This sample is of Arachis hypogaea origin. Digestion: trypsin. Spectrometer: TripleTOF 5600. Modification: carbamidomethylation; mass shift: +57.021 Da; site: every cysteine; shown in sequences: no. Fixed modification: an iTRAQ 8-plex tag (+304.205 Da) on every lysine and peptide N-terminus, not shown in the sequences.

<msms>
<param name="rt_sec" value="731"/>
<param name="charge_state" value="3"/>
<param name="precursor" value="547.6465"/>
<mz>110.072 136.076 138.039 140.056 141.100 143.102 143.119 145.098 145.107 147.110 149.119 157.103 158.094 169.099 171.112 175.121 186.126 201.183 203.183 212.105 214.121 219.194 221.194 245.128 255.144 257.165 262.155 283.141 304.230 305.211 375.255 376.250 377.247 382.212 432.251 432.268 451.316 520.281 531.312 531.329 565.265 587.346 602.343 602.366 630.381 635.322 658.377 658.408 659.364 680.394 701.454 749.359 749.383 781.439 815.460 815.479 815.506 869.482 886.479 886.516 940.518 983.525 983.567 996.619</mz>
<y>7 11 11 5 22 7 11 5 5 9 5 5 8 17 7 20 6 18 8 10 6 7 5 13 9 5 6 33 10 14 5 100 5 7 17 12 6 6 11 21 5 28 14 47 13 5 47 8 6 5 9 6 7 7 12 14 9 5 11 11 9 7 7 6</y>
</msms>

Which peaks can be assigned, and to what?
175.121: y1 +R, 262.155: y2 +S, 432.251: y4 +GI, 531.329: y5 +V, 602.366: y6 +A, 815.479: y8 +NV, 886.516: y9 +A, 983.567: y10 +P, 376.250: b1 +A, 587.346: b4 +PGG, 658.377: b5 +A, 940.518: b8 +PAN, 158.094: y1-NH3, 245.128: y2-NH3, 257.165: y5-H2O++, 869.482: y9-NH3, 143.119: VA-CO internal, 169.099: AP internal, 171.112: VA internal, 186.126: NV-CO internal, 212.105: PGG internal, 214.121: NV internal, 283.141: PAN internal, 382.212: PANV internal

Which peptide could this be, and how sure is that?
1) APGGAPANVAVGISR (0.99)

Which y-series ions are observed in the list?
y1, y2, y4, y5, y6, y8, y9 and y10.

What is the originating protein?
fructokinase (Ahy_A07g032155, A0A445C634), residues 98 to 112; it is shared, with other genes numbering 4.

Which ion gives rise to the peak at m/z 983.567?
m/z 983.567 is labelled y10, which refers to the last 10 residues (PANVAVGISR), charge 1+.

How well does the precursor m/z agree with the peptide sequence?
The calculated m/z is 547.6510, so the error is -8.3 ppm.